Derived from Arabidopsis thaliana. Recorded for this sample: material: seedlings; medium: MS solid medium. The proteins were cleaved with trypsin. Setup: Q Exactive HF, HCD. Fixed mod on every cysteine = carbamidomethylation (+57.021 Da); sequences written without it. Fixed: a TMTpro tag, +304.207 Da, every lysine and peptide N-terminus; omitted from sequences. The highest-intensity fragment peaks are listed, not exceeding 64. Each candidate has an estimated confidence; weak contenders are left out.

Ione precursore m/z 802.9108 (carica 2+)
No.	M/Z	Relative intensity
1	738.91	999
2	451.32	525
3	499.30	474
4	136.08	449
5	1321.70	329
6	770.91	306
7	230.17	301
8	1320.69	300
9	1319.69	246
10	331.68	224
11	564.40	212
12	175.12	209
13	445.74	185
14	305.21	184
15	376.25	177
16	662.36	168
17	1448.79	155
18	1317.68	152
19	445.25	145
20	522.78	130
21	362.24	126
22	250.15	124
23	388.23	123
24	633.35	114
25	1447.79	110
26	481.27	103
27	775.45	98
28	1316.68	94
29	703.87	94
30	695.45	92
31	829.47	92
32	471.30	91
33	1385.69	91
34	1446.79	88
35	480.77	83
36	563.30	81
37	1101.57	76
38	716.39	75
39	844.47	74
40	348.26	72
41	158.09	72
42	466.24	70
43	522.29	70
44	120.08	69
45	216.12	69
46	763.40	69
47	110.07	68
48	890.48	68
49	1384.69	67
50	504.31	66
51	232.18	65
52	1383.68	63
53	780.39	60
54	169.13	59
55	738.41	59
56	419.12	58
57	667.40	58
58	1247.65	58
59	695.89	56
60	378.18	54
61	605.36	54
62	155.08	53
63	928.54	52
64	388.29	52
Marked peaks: 175.12 is y(1), 466.24 is y(4), 376.25 is b(1), 504.31 is b(3), 633.35 is b(4), 780.39 is b(5), 158.09 is y(1)-NH3, 378.18 is y(3)-NH3, 716.39 is b(5)-CH4SO, 829.47 is b(6)-CH4SO, 928.54 is b(7)-CH4SO, 348.26 is a(1), 605.36 is a(4), 770.91 is p-CH4SO(2+), 136.08 is imm Y, 305.21 is cleaved tag
Hits:
1. AGAEM(ox)LVM(ox)AYGR	high, 90%
Formula: C62[13C]7H114N16[15N]2O21S2 | Theoretical neutral mass: 1603.8023 Da | Precursor mass error: +3.0 ppm | Cleavages seen: 6 of 11 | Observed mass: 1603.807 Da | Order not fixed by the main ion series: G2-A3, L6-M8, A9-G11